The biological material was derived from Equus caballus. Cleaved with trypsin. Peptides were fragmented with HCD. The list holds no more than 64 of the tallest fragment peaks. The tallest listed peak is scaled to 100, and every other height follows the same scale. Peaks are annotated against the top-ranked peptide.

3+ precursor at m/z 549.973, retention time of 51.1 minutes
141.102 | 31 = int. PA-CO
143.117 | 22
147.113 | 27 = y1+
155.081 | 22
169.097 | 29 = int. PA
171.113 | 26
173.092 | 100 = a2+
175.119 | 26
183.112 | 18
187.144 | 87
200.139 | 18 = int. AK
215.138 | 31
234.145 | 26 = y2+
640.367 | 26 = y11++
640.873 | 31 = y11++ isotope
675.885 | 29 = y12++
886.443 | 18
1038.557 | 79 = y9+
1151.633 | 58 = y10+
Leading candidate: AEPAKIETFRASLSK (90%)
Mods: none
Chemical formula: C73H122N20O23
Monoisotopic mass: 1646.8992 Da
Explained intensity: 64%
Backbone bonds with an ion: 6 of 14
Stretches of unproven order: A1-P3, E7-L13